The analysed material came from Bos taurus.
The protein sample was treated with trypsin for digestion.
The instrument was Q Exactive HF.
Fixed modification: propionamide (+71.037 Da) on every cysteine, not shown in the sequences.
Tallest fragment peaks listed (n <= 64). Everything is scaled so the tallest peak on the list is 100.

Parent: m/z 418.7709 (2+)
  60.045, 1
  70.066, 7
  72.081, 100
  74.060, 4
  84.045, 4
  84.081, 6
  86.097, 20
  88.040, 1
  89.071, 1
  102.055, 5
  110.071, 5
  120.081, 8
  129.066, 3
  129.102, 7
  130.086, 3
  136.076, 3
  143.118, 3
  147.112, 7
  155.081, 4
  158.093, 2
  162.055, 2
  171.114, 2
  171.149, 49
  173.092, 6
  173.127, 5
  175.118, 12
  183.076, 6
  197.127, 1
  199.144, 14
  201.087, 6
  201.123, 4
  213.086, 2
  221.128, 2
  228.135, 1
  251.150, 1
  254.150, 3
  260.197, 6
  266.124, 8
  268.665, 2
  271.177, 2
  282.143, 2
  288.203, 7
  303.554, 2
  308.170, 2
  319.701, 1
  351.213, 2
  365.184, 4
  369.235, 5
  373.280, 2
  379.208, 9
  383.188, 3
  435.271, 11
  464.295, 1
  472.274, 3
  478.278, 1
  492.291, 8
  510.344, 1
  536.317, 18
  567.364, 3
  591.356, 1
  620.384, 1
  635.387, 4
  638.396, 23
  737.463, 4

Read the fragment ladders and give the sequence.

The precursor at m/z 418.7709, charge 2+, has a neutral mass of 835.527 Da.

y series, read from the C-terminus, starting from water plus a proton (19.018):
y1 147.112: +128.094 = K
y2 260.197: +113.085 = L/I
y3 373.280: +113.083 = L/I
y4 510.344: +137.064 = H
y5 567.364: +57.020 = G
y6 638.396: +71.032 = A
y7 737.463: +99.067 = V
From the last y ion to the whole peptide (MH+): 99.07 = V

The spectrum matches VVAGHLLK, whose calculated mass is 835.528 Da. Telling L from I takes more than these masses.

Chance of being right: 99%
Fragment assignments: 147.112 = y_1, 260.197 = y_2, 373.280 = y_3, 510.344 = y_4, 567.364 = y_5, 638.396 = y_6, 319.701 = y_6++, 737.463 = y_7, 369.235 = y_7++, 199.144 = b_2, 129.102 = y_1-H2O, 130.086 = y_1-NH3, 171.149 = a_2, 129.066 = int AG, 143.118 = int VA-CO, 171.114 = int VA, 228.135 = int VAG, 251.150 = int HL, 266.124 = int AGH, 308.170 = int GHL, 379.208 = int AGHL, 72.081 = immonium V, 84.081 = immonium K-NH3, 86.097 = immonium L/I, 110.071 = immonium H